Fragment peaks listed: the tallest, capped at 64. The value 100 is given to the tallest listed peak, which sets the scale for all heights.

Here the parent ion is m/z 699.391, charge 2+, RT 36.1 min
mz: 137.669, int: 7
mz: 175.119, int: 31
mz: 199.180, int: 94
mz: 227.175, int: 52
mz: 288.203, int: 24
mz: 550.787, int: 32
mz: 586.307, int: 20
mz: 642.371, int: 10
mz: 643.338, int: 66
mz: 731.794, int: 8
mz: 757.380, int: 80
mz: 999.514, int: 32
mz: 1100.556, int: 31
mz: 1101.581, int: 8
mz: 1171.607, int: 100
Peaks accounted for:
y1 +R: 175.119
y2 +I: 288.203
y5 +PEE: 643.338
y6 +N: 757.380
y7 +K(gg): 999.514
y8 +T: 1100.556
y8^2+: 550.787
y9 +A: 1171.607
y9^2+: 586.307
b2 +LI: 227.175
a2: 199.180
Likeliest peptide: LIATK(gg)NPEEIR
Probability correct: 99%
Molecular formula: C60H104N18O20
Share of listed intensity explained: 94%
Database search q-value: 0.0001
From protein: Terminal nucleotidyltransferase 5C (Tent5c, Q5SSF7)
Organism: Mus musculus
Order not fixed by the main ion series: P7-E9

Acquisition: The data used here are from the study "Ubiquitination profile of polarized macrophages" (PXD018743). Material from Mus musculus was analysed. Experimental condition: material: macrophages; treatment: interleukin-4; extract: K-ε-GG ubiquitin remnant peptide enrichment. The proteins had been digested by trypsin. Tandem mass spectra were obtained on Q Exactive by means of HCD fragmentation.